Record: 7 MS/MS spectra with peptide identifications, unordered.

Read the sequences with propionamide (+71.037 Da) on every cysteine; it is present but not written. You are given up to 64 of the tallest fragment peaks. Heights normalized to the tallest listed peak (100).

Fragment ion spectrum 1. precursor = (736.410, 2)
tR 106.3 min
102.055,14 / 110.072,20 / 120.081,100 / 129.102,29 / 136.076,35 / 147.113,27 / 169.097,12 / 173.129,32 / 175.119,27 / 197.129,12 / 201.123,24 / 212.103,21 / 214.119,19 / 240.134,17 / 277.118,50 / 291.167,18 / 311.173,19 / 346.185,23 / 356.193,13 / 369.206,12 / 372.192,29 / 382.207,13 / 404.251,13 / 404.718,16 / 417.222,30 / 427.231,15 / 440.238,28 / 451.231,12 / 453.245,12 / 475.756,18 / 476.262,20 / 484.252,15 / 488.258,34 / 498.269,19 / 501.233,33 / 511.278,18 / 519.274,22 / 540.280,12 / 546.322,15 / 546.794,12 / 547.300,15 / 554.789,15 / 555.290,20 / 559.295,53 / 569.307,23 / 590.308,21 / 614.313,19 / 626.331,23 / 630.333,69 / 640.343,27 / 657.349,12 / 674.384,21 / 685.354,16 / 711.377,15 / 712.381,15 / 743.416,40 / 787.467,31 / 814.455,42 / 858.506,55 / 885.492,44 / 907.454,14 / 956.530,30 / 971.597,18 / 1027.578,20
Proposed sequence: [-17.0265]-QLFEIAIQAAIGSK
Confidence in the match: 0.99
Elemental formula: C68H110N16O20
From protein: Translation factor GUF1, mitochondrial (GUF1, Q8N442)
Measured neutral mass: 1470.805 Da
Residues whose order the peaks leave open: Q1-F3, G12-S13
What each peak is:
102.055,14 "E immonium" / 110.072,20 "?" / 120.081,100 "F immonium" / 129.102,29 "y1-H2O" / 136.076,35 "?" / 147.113,27 "y1" / 169.097,12 "?" / 173.129,32 "?" / 175.119,27 "?" / 197.129,12 "a2" / 201.123,24 "?" / 212.103,21 "?" / 214.119,19 "?" / 240.134,17 "?" / 277.118,50 "?" / 291.167,18 "y3" / 311.173,19 "?" / 346.185,23 "?" / 356.193,13 "?" / 369.206,12 "?" / 372.192,29 "b3" / 382.207,13 "?" / 404.251,13 "y4" / 404.718,16 "?" / 417.222,30 "?" / 427.231,15 "?" / 440.238,28 "?" / 451.231,12 "?" / 453.245,12 "?" / 475.756,18 "?" / 476.262,20 "?" / 484.252,15 "?" / 488.258,34 "?" / 498.269,19 "?" / 501.233,33 "b4" / 511.278,18 "?" / 519.274,22 "?" / 540.280,12 "?" / 546.322,15 "y6" / 546.794,12 "?" / 547.300,15 "?" / 554.789,15 "?" / 555.290,20 "?" / 559.295,53 "?" / 569.307,23 "?" / 590.308,21 "?" / 614.313,19 "b5" / 626.331,23 "?" / 630.333,69 "?" / 640.343,27 "?" / 657.349,12 "y7-NH3" / 674.384,21 "y7" / 685.354,16 "b6" / 711.377,15 "?" / 712.381,15 "?" / 743.416,40 "?" / 787.467,31 "y8" / 814.455,42 "?" / 858.506,55 "y9" / 885.492,44 "?" / 907.454,14 "?" / 956.530,30 "?" / 971.597,18 "y10" / 1027.578,20 "?"

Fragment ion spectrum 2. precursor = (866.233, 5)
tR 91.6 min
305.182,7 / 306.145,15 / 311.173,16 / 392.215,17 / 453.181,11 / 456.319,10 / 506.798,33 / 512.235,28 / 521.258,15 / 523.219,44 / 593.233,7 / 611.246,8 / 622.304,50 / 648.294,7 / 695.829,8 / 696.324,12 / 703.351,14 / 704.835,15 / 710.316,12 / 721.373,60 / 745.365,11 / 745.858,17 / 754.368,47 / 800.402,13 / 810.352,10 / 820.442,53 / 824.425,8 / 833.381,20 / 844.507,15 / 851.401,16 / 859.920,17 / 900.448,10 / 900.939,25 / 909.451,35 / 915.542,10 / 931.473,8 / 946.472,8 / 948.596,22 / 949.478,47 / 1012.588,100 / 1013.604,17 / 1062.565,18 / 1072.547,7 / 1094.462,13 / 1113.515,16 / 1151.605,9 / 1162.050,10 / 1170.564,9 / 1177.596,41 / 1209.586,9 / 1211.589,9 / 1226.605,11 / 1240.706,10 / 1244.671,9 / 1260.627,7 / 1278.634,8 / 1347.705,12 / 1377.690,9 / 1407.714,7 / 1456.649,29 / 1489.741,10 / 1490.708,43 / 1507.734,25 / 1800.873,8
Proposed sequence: SFAM[+15.9949]SAVITEGVKPTLSELEKFEDQPEGIDLEVVTESTGK
Confidence in the match: 0.90
Elemental formula: C189H304N44O69S
From protein: Transcription elongation factor SPT5 (SUPT5H, O00267)
Measured neutral mass: 4326.129 Da
Residues whose order the peaks leave open: S1-A3, S5-A6, I8-V12, K13-T15, L16-Q25, P26-E27, G28-I29, T38-K40
What each peak is:
305.182,7 "y3" / 306.145,15 "b3" / 311.173,16 "?" / 392.215,17 "y4" / 453.181,11 "b4" / 456.319,10 "?" / 506.798,33 "?" / 512.235,28 "int PEGID" / 521.258,15 "y5" / 523.219,44 "?" / 593.233,7 "b6-H2O" / 611.246,8 "b6" / 622.304,50 "y6" / 648.294,7 "?" / 695.829,8 "?" / 696.324,12 "?" / 703.351,14 "?" / 704.835,15 "?" / 710.316,12 "b7" / 721.373,60 "y7" / 745.365,11 "?" / 745.858,17 "?" / 754.368,47 "?" / 800.402,13 "?" / 810.352,10 "?" / 820.442,53 "y8" / 824.425,8 "?" / 833.381,20 "?" / 844.507,15 "?" / 851.401,16 "?" / 859.920,17 "?" / 900.448,10 "?" / 900.939,25 "?" / 909.451,35 "?" / 915.542,10 "?" / 931.473,8 "y25^3" / 946.472,8 "?" / 948.596,22 "?" / 949.478,47 "y9" / 1012.588,100 "?" / 1013.604,17 "?" / 1062.565,18 "y10" / 1072.547,7 "?" / 1094.462,13 "?" / 1113.515,16 "?" / 1151.605,9 "?" / 1162.050,10 "?" / 1170.564,9 "?" / 1177.596,41 "y11" / 1209.586,9 "b12" / 1211.589,9 "?" / 1226.605,11 "?" / 1240.706,10 "?" / 1244.671,9 "?" / 1260.627,7 "?" / 1278.634,8 "?" / 1347.705,12 "y13" / 1377.690,9 "b25^2" / 1407.714,7 "?" / 1456.649,29 "?" / 1489.741,10 "?" / 1490.708,43 "?" / 1507.734,25 "?" / 1800.873,8 "?"

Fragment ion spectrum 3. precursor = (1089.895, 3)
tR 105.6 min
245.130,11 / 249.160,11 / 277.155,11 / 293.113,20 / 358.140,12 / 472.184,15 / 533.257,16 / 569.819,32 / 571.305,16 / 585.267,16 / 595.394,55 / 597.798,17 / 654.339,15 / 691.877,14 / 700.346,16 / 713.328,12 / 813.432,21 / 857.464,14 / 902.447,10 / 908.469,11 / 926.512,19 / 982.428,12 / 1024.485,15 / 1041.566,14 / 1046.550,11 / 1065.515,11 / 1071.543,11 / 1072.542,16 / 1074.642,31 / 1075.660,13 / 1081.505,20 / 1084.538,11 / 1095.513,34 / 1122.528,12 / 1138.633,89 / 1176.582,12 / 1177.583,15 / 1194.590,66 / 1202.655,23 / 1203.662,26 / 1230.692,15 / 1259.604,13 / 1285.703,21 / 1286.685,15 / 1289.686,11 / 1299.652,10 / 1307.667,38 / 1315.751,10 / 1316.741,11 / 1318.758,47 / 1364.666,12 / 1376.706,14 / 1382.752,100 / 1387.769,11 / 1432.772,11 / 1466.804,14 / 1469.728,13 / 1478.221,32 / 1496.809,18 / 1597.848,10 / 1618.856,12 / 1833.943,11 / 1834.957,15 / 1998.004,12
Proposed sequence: LPFMFTTGEAVLYEATNPFPAIM[+15.9949]DPLPLR
Confidence in the match: 0.90
Elemental formula: C153H231N33O42S2
From protein: Aryl hydrocarbon receptor (AHR, P35869)
Measured neutral mass: 3266.663 Da
Residues whose order the peaks leave open: L1-E9, Y13-A15, A21-I22, M23-D24, P25-R29
What each peak is:
245.130,11 "int PF" / 249.160,11 "int LY-CO" / 277.155,11 "int LY" / 293.113,20 "int YE" / 358.140,12 "?" / 472.184,15 "?" / 533.257,16 "?" / 569.819,32 "y10^2" / 571.305,16 "?" / 585.267,16 "?" / 595.394,55 "y5" / 597.798,17 "?" / 654.339,15 "?" / 691.877,14 "y12^2" / 700.346,16 "?" / 713.328,12 "?" / 813.432,21 "?" / 857.464,14 "y7" / 902.447,10 "?" / 908.469,11 "?" / 926.512,19 "?" / 982.428,12 "?" / 1024.485,15 "b9" / 1041.566,14 "y9" / 1046.550,11 "?" / 1065.515,11 "?" / 1071.543,11 "?" / 1072.542,16 "?" / 1074.642,31 "?" / 1075.660,13 "?" / 1081.505,20 "?" / 1084.538,11 "?" / 1095.513,34 "b10" / 1122.528,12 "?" / 1138.633,89 "y10" / 1176.582,12 "b11-H2O" / 1177.583,15 "b11-H2O+i" / 1194.590,66 "b11" / 1202.655,23 "?" / 1203.662,26 "?" / 1230.692,15 "?" / 1259.604,13 "?" / 1285.703,21 "y11" / 1286.685,15 "?" / 1289.686,11 "?" / 1299.652,10 "?" / 1307.667,38 "b12" / 1315.751,10 "?" / 1316.741,11 "?" / 1318.758,47 "y12-CH4SO" / 1364.666,12 "?" / 1376.706,14 "?" / 1382.752,100 "y12" / 1387.769,11 "?" / 1432.772,11 "?" / 1466.804,14 "?" / 1469.728,13 "?" / 1478.221,32 "?" / 1496.809,18 "y13" / 1597.848,10 "y14" / 1618.856,12 "?" / 1833.943,11 "?" / 1834.957,15 "?" / 1998.004,12 "?"

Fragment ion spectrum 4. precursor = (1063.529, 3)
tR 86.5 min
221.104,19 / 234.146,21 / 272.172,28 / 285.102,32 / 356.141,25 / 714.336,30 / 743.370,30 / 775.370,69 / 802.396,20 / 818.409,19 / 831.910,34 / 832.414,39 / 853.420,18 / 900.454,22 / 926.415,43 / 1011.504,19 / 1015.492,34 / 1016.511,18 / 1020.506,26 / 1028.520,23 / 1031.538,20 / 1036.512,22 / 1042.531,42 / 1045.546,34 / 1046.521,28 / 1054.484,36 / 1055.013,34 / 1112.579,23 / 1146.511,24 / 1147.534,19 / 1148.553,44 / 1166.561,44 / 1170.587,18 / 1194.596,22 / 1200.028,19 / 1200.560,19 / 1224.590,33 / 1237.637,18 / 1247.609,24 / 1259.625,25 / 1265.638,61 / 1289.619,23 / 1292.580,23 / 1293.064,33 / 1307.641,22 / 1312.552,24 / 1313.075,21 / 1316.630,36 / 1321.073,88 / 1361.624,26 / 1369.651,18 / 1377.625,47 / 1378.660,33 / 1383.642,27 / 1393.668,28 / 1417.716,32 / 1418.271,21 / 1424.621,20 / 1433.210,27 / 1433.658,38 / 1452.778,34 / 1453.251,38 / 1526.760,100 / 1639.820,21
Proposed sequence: M[+15.9949]HAAYIRPGGVHQDLPLGLMDDIYQFSK
Confidence in the match: 0.90
Elemental formula: C143H218N38O41S2
From protein: NADH dehydrogenase [ubiquinone] iron-sulfur protein 2, mitochondrial (NDUFS2, O75306)
Measured neutral mass: 3187.565 Da
Residues whose order the peaks leave open: M1-H2, A4-D14, P16-L17, G18-L19, D22-F26, S27-K28
What each peak is:
221.104,19 "b2-CH4SO" / 234.146,21 "y2" / 272.172,28 "?" / 285.102,32 "b2" / 356.141,25 "b3" / 714.336,30 "?" / 743.370,30 "?" / 775.370,69 "b14^2" / 802.396,20 "?" / 818.409,19 "?" / 831.910,34 "b15^2" / 832.414,39 "b15^2+i" / 853.420,18 "?" / 900.454,22 "y7" / 926.415,43 "?" / 1011.504,19 "?" / 1015.492,34 "y8" / 1016.511,18 "?" / 1020.506,26 "?" / 1028.520,23 "?" / 1031.538,20 "?" / 1036.512,22 "?" / 1042.531,42 "?" / 1045.546,34 "?" / 1046.521,28 "?" / 1054.484,36 "?" / 1055.013,34 "?" / 1112.579,23 "?" / 1146.511,24 "y9" / 1147.534,19 "?" / 1148.553,44 "?" / 1166.561,44 "?" / 1170.587,18 "?" / 1194.596,22 "?" / 1200.028,19 "?" / 1200.560,19 "?" / 1224.590,33 "?" / 1237.637,18 "?" / 1247.609,24 "?" / 1259.625,25 "?" / 1265.638,61 "?" / 1289.619,23 "b12-NH3" / 1292.580,23 "?" / 1293.064,33 "?" / 1307.641,22 "?" / 1312.552,24 "?" / 1313.075,21 "?" / 1316.630,36 "y11" / 1321.073,88 "?" / 1361.624,26 "?" / 1369.651,18 "?" / 1377.625,47 "?" / 1378.660,33 "?" / 1383.642,27 "?" / 1393.668,28 "?" / 1417.716,32 "?" / 1418.271,21 "?" / 1424.621,20 "?" / 1433.210,27 "?" / 1433.658,38 "?" / 1452.778,34 "?" / 1453.251,38 "?" / 1526.760,100 "y13" / 1639.820,21 "y14"

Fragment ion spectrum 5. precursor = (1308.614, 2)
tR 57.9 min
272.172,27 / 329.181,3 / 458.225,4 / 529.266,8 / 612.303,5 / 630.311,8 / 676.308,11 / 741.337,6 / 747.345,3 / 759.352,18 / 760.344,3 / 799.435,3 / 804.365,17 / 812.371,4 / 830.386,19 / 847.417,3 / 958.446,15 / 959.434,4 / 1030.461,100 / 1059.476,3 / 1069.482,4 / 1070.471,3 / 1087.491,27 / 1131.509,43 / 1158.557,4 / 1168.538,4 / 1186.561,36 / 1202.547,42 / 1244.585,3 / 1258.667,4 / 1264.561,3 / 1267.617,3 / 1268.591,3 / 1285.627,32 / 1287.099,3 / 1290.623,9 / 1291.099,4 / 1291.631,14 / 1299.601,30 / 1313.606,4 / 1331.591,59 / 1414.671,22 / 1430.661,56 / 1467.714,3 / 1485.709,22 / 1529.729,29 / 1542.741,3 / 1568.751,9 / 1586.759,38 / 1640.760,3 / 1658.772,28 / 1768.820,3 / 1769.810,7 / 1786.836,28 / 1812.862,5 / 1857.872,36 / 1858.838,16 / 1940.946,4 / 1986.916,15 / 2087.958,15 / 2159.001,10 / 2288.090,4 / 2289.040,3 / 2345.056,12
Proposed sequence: KAEEATEAQEVVEATPEGACTEPR
Confidence in the match: 0.99
Elemental formula: C107H174N30O44S
From protein: Surfeit locus protein 6 (SURF6, O75683)
Measured neutral mass: 2615.213 Da
Residues whose order the peaks leave open: K1-E3, P16-E17, C20-E22, P23-R24
What each peak is:
272.172,27 "y2" / 329.181,3 "b3" / 458.225,4 "b4" / 529.266,8 "b5" / 612.303,5 "b6-H2O" / 630.311,8 "b6" / 676.308,11 "y5" / 741.337,6 "b7-H2O" / 747.345,3 "y6" / 759.352,18 "b7" / 760.344,3 "?" / 799.435,3 "?" / 804.365,17 "y7" / 812.371,4 "b8-H2O" / 830.386,19 "b8" / 847.417,3 "?" / 958.446,15 "b9" / 959.434,4 "?" / 1030.461,100 "y9" / 1059.476,3 "?" / 1069.482,4 "b10-H2O" / 1070.471,3 "b10-NH3" / 1087.491,27 "b10" / 1131.509,43 "y10" / 1158.557,4 "?" / 1168.538,4 "b11-H2O" / 1186.561,36 "b11" / 1202.547,42 "y11" / 1244.585,3 "?" / 1258.667,4 "?" / 1264.561,3 "?" / 1267.617,3 "b12-H2O" / 1268.591,3 "b12-NH3" / 1285.627,32 "b12" / 1287.099,3 "?" / 1290.623,9 "?" / 1291.099,4 "?" / 1291.631,14 "?" / 1299.601,30 "parent-H2O^2" / 1313.606,4 "?" / 1331.591,59 "y12" / 1414.671,22 "b13" / 1430.661,56 "y13" / 1467.714,3 "b14-H2O" / 1485.709,22 "b14" / 1529.729,29 "y14" / 1542.741,3 "?" / 1568.751,9 "b15-H2O" / 1586.759,38 "b15" / 1640.760,3 "y15-H2O" / 1658.772,28 "y15" / 1768.820,3 "y16-H2O" / 1769.810,7 "y16-NH3" / 1786.836,28 "y16" / 1812.862,5 "b17" / 1857.872,36 "y17" / 1858.838,16 "?" / 1940.946,4 "?" / 1986.916,15 "y18" / 2087.958,15 "y19" / 2159.001,10 "y20" / 2288.090,4 "?" / 2289.040,3 "?" / 2345.056,12 "b22"

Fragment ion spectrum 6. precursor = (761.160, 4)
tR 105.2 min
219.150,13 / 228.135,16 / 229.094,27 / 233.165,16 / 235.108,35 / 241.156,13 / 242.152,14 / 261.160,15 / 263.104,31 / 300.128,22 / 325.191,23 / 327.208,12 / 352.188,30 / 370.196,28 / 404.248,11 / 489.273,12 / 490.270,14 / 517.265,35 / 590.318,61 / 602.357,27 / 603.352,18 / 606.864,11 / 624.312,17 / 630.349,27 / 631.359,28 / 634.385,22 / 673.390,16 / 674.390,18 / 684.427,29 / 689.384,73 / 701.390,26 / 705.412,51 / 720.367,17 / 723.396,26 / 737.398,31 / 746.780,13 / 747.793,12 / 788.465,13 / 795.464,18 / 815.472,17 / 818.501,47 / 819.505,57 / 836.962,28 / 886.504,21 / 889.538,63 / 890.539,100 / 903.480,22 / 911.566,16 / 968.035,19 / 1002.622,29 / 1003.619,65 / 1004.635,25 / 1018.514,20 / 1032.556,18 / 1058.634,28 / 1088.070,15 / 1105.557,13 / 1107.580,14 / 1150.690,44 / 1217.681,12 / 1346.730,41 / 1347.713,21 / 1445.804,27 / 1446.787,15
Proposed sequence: NNAPVQILQEYVNLVEDVDTKLNLATK
Confidence in the match: 0.90
Elemental formula: C134H221N35O45
From protein: Spermatogenesis-defective protein 39 homolog (VIPAS39, Q9H9C1)
Measured neutral mass: 3040.611 Da
Residues whose order the peaks leave open: P4-Q6, L8-Q9, N13-L14, D17-K27
What each peak is:
219.150,13 "?" / 228.135,16 "?" / 229.094,27 "b2" / 233.165,16 "?" / 235.108,35 "?" / 241.156,13 "?" / 242.152,14 "?" / 261.160,15 "?" / 263.104,31 "?" / 300.128,22 "b3" / 325.191,23 "?" / 327.208,12 "?" / 352.188,30 "?" / 370.196,28 "?" / 404.248,11 "?" / 489.273,12 "?" / 490.270,14 "?" / 517.265,35 "?" / 590.318,61 "?" / 602.357,27 "?" / 603.352,18 "?" / 606.864,11 "?" / 624.312,17 "b6" / 630.349,27 "?" / 631.359,28 "?" / 634.385,22 "?" / 673.390,16 "?" / 674.390,18 "?" / 684.427,29 "?" / 689.384,73 "?" / 701.390,26 "?" / 705.412,51 "?" / 720.367,17 "b7-NH3" / 723.396,26 "y13^2" / 737.398,31 "b7" / 746.780,13 "?" / 747.793,12 "?" / 788.465,13 "?" / 795.464,18 "?" / 815.472,17 "?" / 818.501,47 "?" / 819.505,57 "?" / 836.962,28 "y15^2" / 886.504,21 "y16^2" / 889.538,63 "?" / 890.539,100 "?" / 903.480,22 "?" / 911.566,16 "?" / 968.035,19 "y17^2" / 1002.622,29 "?" / 1003.619,65 "?" / 1004.635,25 "?" / 1018.514,20 "?" / 1032.556,18 "y18^2" / 1058.634,28 "?" / 1088.070,15 "y19-NH3^2" / 1105.557,13 "?" / 1107.580,14 "b10" / 1150.690,44 "?" / 1217.681,12 "y11" / 1346.730,41 "y12" / 1347.713,21 "?" / 1445.804,27 "y13" / 1446.787,15 "?"

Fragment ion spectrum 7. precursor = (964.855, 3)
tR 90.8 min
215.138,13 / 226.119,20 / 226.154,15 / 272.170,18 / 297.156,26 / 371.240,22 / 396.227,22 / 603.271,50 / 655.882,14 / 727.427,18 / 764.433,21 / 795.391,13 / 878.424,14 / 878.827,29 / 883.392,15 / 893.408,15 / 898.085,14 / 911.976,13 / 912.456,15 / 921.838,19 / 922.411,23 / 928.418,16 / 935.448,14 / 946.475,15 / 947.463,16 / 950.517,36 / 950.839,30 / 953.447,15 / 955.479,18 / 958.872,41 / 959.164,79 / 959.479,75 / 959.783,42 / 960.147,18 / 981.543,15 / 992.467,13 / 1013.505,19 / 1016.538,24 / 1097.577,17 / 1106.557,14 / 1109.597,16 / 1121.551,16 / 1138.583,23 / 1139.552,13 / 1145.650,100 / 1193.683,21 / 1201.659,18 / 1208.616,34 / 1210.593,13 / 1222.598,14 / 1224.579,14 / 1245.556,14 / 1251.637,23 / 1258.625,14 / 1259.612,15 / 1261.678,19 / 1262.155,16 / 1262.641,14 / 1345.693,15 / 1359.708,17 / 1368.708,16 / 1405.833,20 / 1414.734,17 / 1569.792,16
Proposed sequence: EETSRPPMPLITTEALQMVQLRPVR
Confidence in the match: 0.90
Elemental formula: C125H214N36O38S2
From protein: NHS-like protein 1 (NHSL1, Q5SYE7)
Measured neutral mass: 2891.543 Da
Residues whose order the peaks leave open: T3-R5, P6-M8, P9-I11, T12-E14, A15-M18, V19-R22, P23-V24
What each peak is:
215.138,13 "?" / 226.119,20 "?" / 226.154,15 "?" / 272.170,18 "?" / 297.156,26 "?" / 371.240,22 "y3" / 396.227,22 "?" / 603.271,50 "b5" / 655.882,14 "y11^2" / 727.427,18 "?" / 764.433,21 "?" / 795.391,13 "?" / 878.424,14 "?" / 878.827,29 "y23^3" / 883.392,15 "?" / 893.408,15 "?" / 898.085,14 "?" / 911.976,13 "?" / 912.456,15 "?" / 921.838,19 "y24^3" / 922.411,23 "?" / 928.418,16 "b8" / 935.448,14 "?" / 946.475,15 "?" / 947.463,16 "?" / 950.517,36 "?" / 950.839,30 "?" / 953.447,15 "?" / 955.479,18 "?" / 958.872,41 "?" / 959.164,79 "parent-NH3^3" / 959.479,75 "?" / 959.783,42 "?" / 960.147,18 "?" / 981.543,15 "?" / 992.467,13 "?" / 1013.505,19 "b18^2" / 1016.538,24 "?" / 1097.577,17 "?" / 1106.557,14 "?" / 1109.597,16 "?" / 1121.551,16 "?" / 1138.583,23 "?" / 1139.552,13 "?" / 1145.650,100 "y20^2" / 1193.683,21 "?" / 1201.659,18 "?" / 1208.616,34 "?" / 1210.593,13 "?" / 1222.598,14 "?" / 1224.579,14 "?" / 1245.556,14 "?" / 1251.637,23 "b11" / 1258.625,14 "?" / 1259.612,15 "?" / 1261.678,19 "b22^2" / 1262.155,16 "?" / 1262.641,14 "?" / 1345.693,15 "?" / 1359.708,17 "b24^2" / 1368.708,16 "?" / 1405.833,20 "?" / 1414.734,17 "?" / 1569.792,16 "?"

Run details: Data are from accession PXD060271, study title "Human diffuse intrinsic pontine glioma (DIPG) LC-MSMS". The sample was prepared from Homo sapiens. The study examines how H3.3K27M oncohistones drive CREB5/ID1 expression to sustain stem-like states in diffuse intrinsic pontine glioma (DIPG) cells, and how CREB5 works with the chromatin remodeler BRG1. This dataset is an anti-Flag immunoprecipitation mass spectrometry experiment in DIPG cells, comparing a Flag-tagged bait with an empty vector control. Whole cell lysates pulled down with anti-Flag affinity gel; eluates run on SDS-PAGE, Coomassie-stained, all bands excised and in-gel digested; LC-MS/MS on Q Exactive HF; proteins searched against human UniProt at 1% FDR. Enzyme used for proteolysis: trypsin. Spectra from Q Exactive HF, fragmentation method HCD.